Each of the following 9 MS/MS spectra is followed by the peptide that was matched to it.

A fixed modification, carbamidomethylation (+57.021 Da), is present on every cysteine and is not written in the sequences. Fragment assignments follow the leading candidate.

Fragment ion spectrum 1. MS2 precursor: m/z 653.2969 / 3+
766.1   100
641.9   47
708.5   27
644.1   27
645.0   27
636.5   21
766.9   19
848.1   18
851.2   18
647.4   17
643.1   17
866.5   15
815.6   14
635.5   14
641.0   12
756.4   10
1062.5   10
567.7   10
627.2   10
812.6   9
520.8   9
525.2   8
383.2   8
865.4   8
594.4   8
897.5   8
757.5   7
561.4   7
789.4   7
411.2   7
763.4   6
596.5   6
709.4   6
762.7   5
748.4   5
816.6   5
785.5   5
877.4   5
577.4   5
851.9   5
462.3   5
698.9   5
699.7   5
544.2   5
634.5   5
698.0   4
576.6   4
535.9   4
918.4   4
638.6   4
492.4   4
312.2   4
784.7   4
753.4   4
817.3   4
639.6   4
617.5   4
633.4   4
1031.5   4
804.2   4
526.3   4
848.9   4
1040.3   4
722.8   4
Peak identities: 789.4 is y7, 492.4 is y9(2+), 520.8 is y10(2+), 594.4 is y11(2+), 708.5 is y13(2+), 766.1 is y14(2+), 815.6 is y15(2+), 851.2 is y16(2+), 567.7 is y16(3+), 918.4 is b8, 411.2 is b4-17, 525.2 is b5-18, 753.4 is b7-18, 812.6 is b15-18(2+), 848.1 is b16-18(2+), 647.4 is precursor-18(3+), 526.3 is b5-18 iso1
Putative peptide: QEAVDNNFGGHDEEVAVK
Assignment confidence: 0.90
Mods: none | Molecular formula: C82H124N24O32 | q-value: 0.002 | Order not fixed by the main ion series: Q1-E2, G10-H11, D12-K18

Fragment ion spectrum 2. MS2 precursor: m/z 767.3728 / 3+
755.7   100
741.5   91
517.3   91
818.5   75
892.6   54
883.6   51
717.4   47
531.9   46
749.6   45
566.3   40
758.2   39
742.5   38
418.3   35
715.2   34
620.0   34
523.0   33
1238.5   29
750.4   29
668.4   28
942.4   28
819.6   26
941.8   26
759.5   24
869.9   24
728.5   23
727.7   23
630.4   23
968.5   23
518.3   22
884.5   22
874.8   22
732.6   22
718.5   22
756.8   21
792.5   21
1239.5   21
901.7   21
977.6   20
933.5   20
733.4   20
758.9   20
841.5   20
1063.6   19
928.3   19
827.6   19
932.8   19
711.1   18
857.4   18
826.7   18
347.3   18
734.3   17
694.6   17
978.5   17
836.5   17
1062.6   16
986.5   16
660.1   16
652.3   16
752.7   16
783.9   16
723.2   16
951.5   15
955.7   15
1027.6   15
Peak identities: 347.3 is y3, 418.3 is y4, 517.3 is y5, 630.4 is y6, 717.4 is y7, 818.5 is y8, 1062.6 is y10, 531.9 is y10(2+), 1238.5 is b10, 620.0 is b10(2+), 668.4 is b11(2+), 792.5 is b13(2+), 892.6 is b15(2+), 977.6 is b17(2+), 1063.6 is b19(2+), 883.6 is b15-18(2+), 968.5 is b17-18(2+), 518.3 is y5 iso1, 718.5 is y7 iso1, 819.6 is y8 iso1, 1239.5 is b10 iso1
Putative peptide: YPYFHGETENPFTSLVAATR
Assignment confidence: 0.90
Mods: none | Molecular formula: C106H150N26O32 | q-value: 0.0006 | Order not fixed by the main ion series: Y1-N10, A18-T19

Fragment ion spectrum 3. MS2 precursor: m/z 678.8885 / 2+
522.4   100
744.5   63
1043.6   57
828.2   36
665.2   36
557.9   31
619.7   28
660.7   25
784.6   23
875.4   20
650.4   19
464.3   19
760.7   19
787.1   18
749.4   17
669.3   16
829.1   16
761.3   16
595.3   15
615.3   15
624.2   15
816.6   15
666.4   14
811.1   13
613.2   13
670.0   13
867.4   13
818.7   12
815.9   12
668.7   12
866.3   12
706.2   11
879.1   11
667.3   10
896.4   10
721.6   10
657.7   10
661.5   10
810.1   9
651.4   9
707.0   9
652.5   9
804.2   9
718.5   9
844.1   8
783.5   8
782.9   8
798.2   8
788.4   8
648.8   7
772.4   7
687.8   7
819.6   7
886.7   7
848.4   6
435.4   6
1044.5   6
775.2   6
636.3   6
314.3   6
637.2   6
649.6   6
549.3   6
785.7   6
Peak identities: 435.4 is y3, 744.5 is y6, 875.4 is y7, 1043.6 is y9, 522.4 is y9(2+), 557.9 is y10(2+), 314.3 is b3, 613.2 is b6, 464.3 is b5-18, 670.0 is precursor-18(2+), 1044.5 is y9 iso1
Putative peptide: ELAPAMPVIFIR
Assignment confidence: 0.90
Mods: none | Molecular formula: C64H105N15O15S | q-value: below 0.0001 | Order not fixed by the main ion series: E1-L2, P4-A5, P7-I9, F10-R12

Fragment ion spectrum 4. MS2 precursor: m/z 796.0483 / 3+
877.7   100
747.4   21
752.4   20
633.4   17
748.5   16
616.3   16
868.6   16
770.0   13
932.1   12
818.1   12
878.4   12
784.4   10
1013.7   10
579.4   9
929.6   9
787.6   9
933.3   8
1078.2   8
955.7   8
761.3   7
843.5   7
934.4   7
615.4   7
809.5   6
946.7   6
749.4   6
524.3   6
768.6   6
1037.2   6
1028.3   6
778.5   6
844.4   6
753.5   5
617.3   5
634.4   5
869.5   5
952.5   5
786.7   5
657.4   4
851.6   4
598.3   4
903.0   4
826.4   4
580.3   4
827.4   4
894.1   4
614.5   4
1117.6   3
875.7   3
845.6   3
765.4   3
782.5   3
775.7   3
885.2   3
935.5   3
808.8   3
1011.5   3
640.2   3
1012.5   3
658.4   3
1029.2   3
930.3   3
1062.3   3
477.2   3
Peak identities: 524.3 is y4, 752.4 is y6, 851.6 is y7, 952.5 is y8, 877.7 is y15(2+), 477.2 is b5, 633.4 is b7, 818.1 is b16(2+), 932.1 is b18(2+), 1013.7 is b19(2+), 868.6 is y15-18(2+), 616.3 is b7-17, 617.3 is b7-17 iso1, 634.4 is b7 iso1, 753.5 is y6 iso1
Putative peptide: GANAYGVPDNSLFQTVDLYEGR
Assignment confidence: 0.90
Mods: none | Molecular formula: C105H156N28O36 | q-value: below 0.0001 | Order not fixed by the main ion series: G1-Y5, G6-V7, P8-Q14, D17-L18, E20-R22

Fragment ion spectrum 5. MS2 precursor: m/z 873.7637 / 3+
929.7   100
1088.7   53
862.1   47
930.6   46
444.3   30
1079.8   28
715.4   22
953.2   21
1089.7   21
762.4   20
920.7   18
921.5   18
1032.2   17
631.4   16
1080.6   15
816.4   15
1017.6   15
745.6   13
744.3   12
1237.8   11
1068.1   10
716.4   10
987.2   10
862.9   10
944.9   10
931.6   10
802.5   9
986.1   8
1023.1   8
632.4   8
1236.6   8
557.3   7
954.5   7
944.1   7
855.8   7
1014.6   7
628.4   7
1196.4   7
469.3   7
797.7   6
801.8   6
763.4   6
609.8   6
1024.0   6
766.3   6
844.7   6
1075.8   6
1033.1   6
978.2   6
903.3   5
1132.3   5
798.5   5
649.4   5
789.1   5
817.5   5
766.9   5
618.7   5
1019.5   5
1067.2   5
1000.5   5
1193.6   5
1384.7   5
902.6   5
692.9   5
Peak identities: 444.3 is y4, 557.3 is y5, 628.4 is y6, 715.4 is y7, 930.6 is y9, 1017.6 is y10, 929.7 is y17(2+), 986.1 is y18(2+), 649.4 is b5, 762.4 is b6, 1384.7 is b11, 692.9 is b11(2+), 766.3 is b12(2+), 902.6 is b15(2+), 953.2 is b16(2+), 1032.2 is b18(2+), 1193.6 is b21(2+), 1000.5 is y10-17, 920.7 is y17-18(2+), 631.4 is b5-18, 744.3 is b6-18, 1023.1 is b18-18(2+), 1079.8 is b19-18(2+), 816.4 is y8 or y15(2+), 1088.7 is b19(2+) or y11, 632.4 is b5-18 iso1, 716.4 is y7 iso1, 763.4 is b6 iso1, 931.6 is y9 iso1
Putative peptide: EVEQYIPEHCVFASNTSALPISK
Assignment confidence: 0.99
Mods: only the fixed ones | Molecular formula: C116H179N29O38S | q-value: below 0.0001 | Order not fixed by the main ion series: E1-Y5, P7-V11, P20-I21, S22-K23

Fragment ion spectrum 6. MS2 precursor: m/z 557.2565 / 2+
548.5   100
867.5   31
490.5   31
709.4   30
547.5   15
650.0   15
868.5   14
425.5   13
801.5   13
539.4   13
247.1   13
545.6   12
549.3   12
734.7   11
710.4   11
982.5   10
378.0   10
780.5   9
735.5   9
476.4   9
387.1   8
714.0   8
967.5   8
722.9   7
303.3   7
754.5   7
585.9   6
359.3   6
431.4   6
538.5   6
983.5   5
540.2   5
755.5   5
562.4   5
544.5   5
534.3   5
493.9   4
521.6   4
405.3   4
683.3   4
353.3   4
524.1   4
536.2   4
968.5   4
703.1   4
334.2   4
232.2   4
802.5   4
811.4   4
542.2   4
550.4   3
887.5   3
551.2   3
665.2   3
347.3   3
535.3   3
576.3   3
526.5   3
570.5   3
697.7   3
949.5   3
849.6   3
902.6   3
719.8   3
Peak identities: 303.3 is y3, 431.4 is y4, 562.4 is y5, 709.4 is y6, 780.5 is y7, 867.5 is y8, 982.5 is y9, 247.1 is b2, 334.2 is b3, 405.3 is b4, 683.3 is b6, 811.4 is b7, 967.5 is b9, 849.6 is y8-18, 425.5 is y8-18(2+), 387.1 is b4-18, 534.3 is b5-18, 949.5 is b9-18, 548.5 is precursor-18(2+), 710.4 is y6 iso1, 968.5 is b9 iso1, 983.5 is y9 iso1
Putative peptide: MDSAFMQGVK
Assignment confidence: 0.99
Mods: none | Molecular formula: C47H76N12O15S2 | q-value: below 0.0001 | Order not fixed by the main ion series: G8-V9

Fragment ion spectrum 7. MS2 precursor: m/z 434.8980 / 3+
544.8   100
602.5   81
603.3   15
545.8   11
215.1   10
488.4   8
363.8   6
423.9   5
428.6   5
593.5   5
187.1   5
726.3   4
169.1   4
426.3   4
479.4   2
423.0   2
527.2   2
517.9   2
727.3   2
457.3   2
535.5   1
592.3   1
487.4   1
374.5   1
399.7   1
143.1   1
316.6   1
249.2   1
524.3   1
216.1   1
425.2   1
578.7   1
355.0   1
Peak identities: 423.9 is y7(2+), 488.4 is y8(2+), 544.8 is y9(2+), 363.8 is y9(3+), 602.5 is y10(2+), 215.1 is b2, 479.4 is y8-18(2+), 593.5 is y10-18(2+), 187.1 is a2
Putative peptide: VDIEVDKEIDK
Assignment confidence: 0.99
Mods: none | Molecular formula: C56H95N13O22 | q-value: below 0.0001 | Order not fixed by the main ion series: V5-K11

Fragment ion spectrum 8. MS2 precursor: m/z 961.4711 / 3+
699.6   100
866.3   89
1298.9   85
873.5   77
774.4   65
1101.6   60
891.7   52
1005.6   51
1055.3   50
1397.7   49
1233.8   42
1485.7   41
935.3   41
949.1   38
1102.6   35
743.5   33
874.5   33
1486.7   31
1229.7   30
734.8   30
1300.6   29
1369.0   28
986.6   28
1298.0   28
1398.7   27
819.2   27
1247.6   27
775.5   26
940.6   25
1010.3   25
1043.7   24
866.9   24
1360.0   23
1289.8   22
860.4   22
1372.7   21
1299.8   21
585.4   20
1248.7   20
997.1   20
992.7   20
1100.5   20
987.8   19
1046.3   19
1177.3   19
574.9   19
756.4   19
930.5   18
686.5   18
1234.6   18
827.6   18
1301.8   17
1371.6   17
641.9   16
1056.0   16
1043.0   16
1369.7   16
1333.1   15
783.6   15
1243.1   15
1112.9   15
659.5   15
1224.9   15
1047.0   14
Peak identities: 659.5 is y6, 774.4 is y7, 873.5 is y8, 986.6 is y9, 1101.6 is y10, 1229.7 is y11, 1397.7 is y13, 699.6 is y13(2+), 1100.5 is b10, 1371.6 is b13, 686.5 is b13(2+), 1485.7 is b14, 743.5 is b14(2+), 827.6 is b16(2+), 891.7 is b17(2+), 949.1 is b18(2+), 1005.6 is b19(2+), 1055.3 is b20(2+), 1112.9 is b21(2+), 1177.3 is b22(2+), 1233.8 is b23(2+), 1298.0 is b24(2+), 1333.1 is b25(2+), 1369.0 is b26(2+), 756.4 is y14(2+) or y7-18, 1300.6 is b12 or y12, 775.5 is y7 iso1, 874.5 is y8 iso1, 987.8 is y9 iso1, 1102.6 is y10 iso1, 1398.7 is y13 iso1, 1486.7 is b14 iso1
Putative peptide: SGPSDMHIFQSIANPAQDIVDEIQAAK
Assignment confidence: 0.99
Mods: none | Molecular formula: C124H196N34O43S | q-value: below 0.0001 | Order not fixed by the main ion series: S1-Q10, S11-A13, P15-A16

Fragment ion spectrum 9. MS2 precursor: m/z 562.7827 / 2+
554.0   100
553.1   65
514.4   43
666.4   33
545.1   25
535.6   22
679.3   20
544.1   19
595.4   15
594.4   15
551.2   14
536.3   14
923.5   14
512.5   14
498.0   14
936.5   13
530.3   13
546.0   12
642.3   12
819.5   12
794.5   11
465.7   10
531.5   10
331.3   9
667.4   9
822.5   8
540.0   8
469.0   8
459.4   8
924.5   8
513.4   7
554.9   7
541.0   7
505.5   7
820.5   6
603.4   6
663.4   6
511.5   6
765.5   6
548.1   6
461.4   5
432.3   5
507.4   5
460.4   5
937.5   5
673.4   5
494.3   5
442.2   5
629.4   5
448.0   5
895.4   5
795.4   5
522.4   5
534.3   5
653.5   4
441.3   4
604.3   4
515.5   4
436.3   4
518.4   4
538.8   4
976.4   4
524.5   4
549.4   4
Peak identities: 331.3 is y3, 432.3 is y4, 595.4 is y5, 666.4 is y6, 765.5 is y7, 822.5 is y8, 936.5 is y9, 459.4 is b5, 530.3 is b6, 794.5 is b8, 441.3 is b5-18, 442.2 is b5-17, 554.0 is precursor-18(2+), 667.4 is y6 iso1, 795.4 is b8 iso1, 937.5 is y9 iso1
Putative peptide: STNGVAYTSPK
Assignment confidence: 0.99
Mods: none | Molecular formula: C48H77N13O18 | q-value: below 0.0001 | Order not fixed by the main ion series: S1-T2, S9-K11

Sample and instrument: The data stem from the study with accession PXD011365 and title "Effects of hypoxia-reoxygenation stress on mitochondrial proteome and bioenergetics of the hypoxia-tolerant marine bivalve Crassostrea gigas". This sample is of Magallana gigas origin. For digestion, trypsin was used. Fragment tolerance: 0.5 m/z.